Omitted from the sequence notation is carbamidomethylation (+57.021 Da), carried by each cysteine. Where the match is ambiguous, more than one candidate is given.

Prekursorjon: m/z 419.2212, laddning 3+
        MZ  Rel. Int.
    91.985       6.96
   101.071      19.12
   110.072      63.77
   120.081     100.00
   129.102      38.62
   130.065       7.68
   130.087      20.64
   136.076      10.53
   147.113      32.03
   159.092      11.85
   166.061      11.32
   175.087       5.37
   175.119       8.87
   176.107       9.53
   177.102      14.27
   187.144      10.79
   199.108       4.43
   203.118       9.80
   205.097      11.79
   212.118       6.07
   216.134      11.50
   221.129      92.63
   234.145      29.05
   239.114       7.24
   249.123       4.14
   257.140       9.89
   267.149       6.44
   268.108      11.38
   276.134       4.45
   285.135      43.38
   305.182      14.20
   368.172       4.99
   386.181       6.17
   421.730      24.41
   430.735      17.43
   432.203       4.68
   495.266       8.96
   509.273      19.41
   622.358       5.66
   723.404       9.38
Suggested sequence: TFFHTLGFASK
Confidence: tentative
Other contenders: TFFHTIGFASK, tentative
These differ only by I and L, which have the same mass.
Neutral mass: 1254.642 Da
Identified fragments for the leading candidate: Imm-H at 110.072; Imm-F at 120.081; y1-H2O at 129.102; y1-NH3 at 130.087; y1 at 147.113; int(GF-CO) at 177.102; int(GF) at 205.097; y2-H2O at 216.134; a2 at 221.129; y2 at 234.145; int(HT) at 239.114; b2 at 249.123; int(FH-CO) at 257.140; int(GFA) at 276.134; int(FH) at 285.135; y3 at 305.182; int(FHT-H2O) at 368.172; int(FHT) at 386.181; y8-H2O(2+) at 421.730; y8(2+) at 430.735; int(FFH) at 432.203; y9-H2O(2+) at 495.266; y5 at 509.273; y6 at 622.358; y7 at 723.404

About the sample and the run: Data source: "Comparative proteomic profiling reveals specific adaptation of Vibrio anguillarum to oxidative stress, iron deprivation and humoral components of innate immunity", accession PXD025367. The study examines how the fish pathogen Vibrio anguillarum adapts its proteome to conditions mimicking vibriosis: growth phase, oxidative stress, iron limitation and exposure to salmon serum (complement). Cell pellets and secretomes were profiled by label-free proteomics. Sample details: organism: Vibrio anguillarum. The proteins were cleaved with trypsin. MS/MS on Q Exactive, fragmentation by HCD.